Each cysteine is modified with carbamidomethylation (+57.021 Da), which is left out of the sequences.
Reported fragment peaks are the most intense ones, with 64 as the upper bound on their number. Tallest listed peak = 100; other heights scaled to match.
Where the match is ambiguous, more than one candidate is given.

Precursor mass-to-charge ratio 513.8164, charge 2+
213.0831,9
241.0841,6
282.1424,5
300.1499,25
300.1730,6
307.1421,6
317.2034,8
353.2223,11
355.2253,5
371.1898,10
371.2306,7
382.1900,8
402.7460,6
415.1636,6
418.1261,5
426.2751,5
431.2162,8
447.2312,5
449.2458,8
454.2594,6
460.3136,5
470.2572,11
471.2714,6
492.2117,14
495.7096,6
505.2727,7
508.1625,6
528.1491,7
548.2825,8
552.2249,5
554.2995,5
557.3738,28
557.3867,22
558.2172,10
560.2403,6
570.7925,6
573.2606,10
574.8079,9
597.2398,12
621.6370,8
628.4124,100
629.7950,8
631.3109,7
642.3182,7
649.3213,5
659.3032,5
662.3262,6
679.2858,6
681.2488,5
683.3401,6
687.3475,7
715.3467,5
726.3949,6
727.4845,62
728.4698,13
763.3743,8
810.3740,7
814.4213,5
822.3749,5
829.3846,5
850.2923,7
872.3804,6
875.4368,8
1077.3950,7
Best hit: EGLVAVLAVR (high, 90%)
Formula: C46H83N13O13
Theoretical neutral mass: 1025.6233 Da
Matched intensity: 35%
Backbone bonds with an ion: 3 of 9
Source protein: DNA topoisomerase (ATP-hydrolyzing) (NEF87_004584, A0ABY6I0S3)
Taxon: Candidatus Lokiarchaeum
Precursor neutral mass: 1025.618 Da
Order not fixed by the main ion series: E1-L3, V6-R10
Assignments:
y6	628.4124
y7	727.4845
y5	557.3738
b3	300.1499
b5	470.2572
b3-H2O	282.1424

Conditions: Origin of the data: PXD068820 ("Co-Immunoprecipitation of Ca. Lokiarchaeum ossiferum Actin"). The sample was sourced from Candidatus Lokiarchaeum ossiferum. Recorded for this sample: material: formaldehyde-crosslinked cell lysate; treatment: IgG beads (control); extract: immunoprecipitation, on-bead digest. The sample was digested using trypsin. The experiment used timsTOF HT as its mass spectrometer.